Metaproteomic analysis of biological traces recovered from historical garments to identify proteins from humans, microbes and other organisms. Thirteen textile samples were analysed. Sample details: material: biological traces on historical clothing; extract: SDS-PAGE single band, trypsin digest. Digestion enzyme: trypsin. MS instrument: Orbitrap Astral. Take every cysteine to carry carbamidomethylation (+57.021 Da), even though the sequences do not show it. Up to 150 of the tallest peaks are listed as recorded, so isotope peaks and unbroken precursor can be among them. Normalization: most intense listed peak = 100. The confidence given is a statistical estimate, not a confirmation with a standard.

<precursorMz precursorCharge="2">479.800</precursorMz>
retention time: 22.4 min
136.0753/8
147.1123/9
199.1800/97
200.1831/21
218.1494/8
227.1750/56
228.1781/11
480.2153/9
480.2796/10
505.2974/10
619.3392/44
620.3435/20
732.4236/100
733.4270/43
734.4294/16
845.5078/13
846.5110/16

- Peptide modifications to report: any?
  The answer is no.

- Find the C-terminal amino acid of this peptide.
  Residue: lysine (K).

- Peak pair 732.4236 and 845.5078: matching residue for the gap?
  With a residue mass of 113.0841, leucine or isoleucine (L/I) matches the gap of 113.0842.

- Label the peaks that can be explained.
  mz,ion
147.11,y1
218.15,y2
505.30,y5
619.34,y6
732.42,y7
845.51,y8
227.18,b2
199.18,a2
200.18,a2 13C
228.18,b2 13C
620.34,y6 13C
733.43,y7 13C
734.43,y7 13C2

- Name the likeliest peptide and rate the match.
    LLINSSLAK | 99%

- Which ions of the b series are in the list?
  b2.